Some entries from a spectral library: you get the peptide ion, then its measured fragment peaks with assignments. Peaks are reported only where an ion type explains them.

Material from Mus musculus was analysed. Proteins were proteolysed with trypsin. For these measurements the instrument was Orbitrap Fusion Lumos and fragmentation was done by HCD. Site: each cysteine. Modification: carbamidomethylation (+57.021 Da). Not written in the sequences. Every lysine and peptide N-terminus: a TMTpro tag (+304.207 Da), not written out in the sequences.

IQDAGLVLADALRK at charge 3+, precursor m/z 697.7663
• 305.215   56 <intact tag>
• 390.303   32 <a1>
• 396.275   100 <y4++>
• 418.299   90 <b1>
• 451.321   55 <y1>
• 661.385   68 <b3>
• 715.956   89 <y11++>
• 789.445   46 <b5>
• 791.541   36 <y4>
• 837.498   70 <y13++>
• 902.529   61 <b6>
• 977.611   32 <y6>
• 1001.596   38 <b7>
• 1090.698   39 <y7>
• 1189.763   31 <y8>
How sure: 0.99

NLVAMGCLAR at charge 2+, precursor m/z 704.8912
• 158.093   20 <y1-NH3>
• 175.119   98 <y1>
• 229.130   16 <y2-NH3>
• 305.215   32 <intact tag>
• 342.214   16 <y3-NH3>
• 419.258   79 <b1>
• 504.347   28 <a2>
• 532.342   80 <b2>
• 576.293   26 <y5>
• 631.410   82 <b3>
• 696.378   48 <prec-NH3++>
• 702.448   100 <b4>
• 707.333   26 <y6>
• 778.371   77 <y7>
• 833.489   32 <b5>
• 877.440   75 <y8>
• 890.509   32 <b6>
• 990.524   58 <y9>
• 1050.540   48 <b7>
• 1163.631   21 <b8>
How sure: 0.99

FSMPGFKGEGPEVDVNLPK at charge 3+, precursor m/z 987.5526
• 305.215   15 <intact tag>
• 424.288   7 <a1>
• 451.320   12 <y1>
• 452.283   17 <b1>
• 511.321   4 <a2>
• 521.307   4 <b2-H2O>
• 539.315   24 <b2>
• 548.373   100 <y2>
• 642.361   8 <a3>
• 652.348   7 <b3-H2O>
• 661.459   11 <y3>
• 670.356   23 <b3>
• 702.406   4 <b7++>
• 702.905   6 <b7++ isotope>
• 775.499   9 <y4>
• 795.439   6 <b9++>
• 795.940   10 <b9++ isotope>
• 824.436   8 <b5>
• 874.570   7 <y5>
• 920.521   5 <int. PGFKGE>
• 936.991   6 <b12++>
• 971.500   4 <b6>
• 989.597   6 <y6>
• 1044.042   8 <b14++>
• 1044.545   13 <b14++ isotope>
• 1146.151   3 <y16++>
• 1150.603   4 <b16++>
• 1151.100   11 <b16++ isotope>
How sure: 0.99